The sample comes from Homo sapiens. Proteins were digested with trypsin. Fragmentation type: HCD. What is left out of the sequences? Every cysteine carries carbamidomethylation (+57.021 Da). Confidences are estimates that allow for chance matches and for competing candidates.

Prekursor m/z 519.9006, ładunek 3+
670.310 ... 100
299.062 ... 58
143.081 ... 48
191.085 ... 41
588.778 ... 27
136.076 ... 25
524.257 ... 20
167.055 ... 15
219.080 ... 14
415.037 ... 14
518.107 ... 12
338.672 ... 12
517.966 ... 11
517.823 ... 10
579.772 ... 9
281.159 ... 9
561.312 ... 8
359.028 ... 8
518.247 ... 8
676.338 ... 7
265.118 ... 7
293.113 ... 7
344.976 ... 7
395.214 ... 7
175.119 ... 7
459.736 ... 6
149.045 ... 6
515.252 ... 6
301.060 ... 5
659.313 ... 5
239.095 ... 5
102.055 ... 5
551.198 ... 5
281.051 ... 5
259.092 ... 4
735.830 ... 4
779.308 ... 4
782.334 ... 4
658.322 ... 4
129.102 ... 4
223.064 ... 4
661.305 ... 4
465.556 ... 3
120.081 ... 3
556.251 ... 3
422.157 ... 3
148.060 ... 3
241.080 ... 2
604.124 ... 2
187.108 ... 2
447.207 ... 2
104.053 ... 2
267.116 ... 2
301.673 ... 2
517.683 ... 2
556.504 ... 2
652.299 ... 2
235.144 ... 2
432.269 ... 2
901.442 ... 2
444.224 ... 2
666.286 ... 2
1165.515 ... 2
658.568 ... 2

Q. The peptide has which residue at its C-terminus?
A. R, that is, arginine.

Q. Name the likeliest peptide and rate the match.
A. SMYEEEIN(+0.98)ETRR
Probability correct: 0.99
Close rivals: none found

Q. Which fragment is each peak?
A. {"y10++": 670.31, "a2": 191.09, "y9++": 588.78, "imm Y": 136.08, "y8++": 524.26, "b2": 219.08, "y5++": 338.67, "y9-H2O++": 579.77, "y4++": 281.16, "y4": 561.31, "y5": 676.34, "int(YE-CO)": 265.12, "int(YE)": 293.11, "y6++": 395.21, "y1": 175.12, "y7++": 459.74, "y8-H2O++": 515.25, "y5-NH3": 659.31, "imm E": 102.06, "int(YEEE)": 551.20, "int(EE)": 259.09, "y11++": 735.83, "y5-H2O": 658.32, "y10-H2O++": 661.31, "int(YEE)": 422.16, "int(EE-H2O)": 241.08, "y10+++": 447.21, "imm M": 104.05, "y3": 432.27, "y7-NH3": 901.44}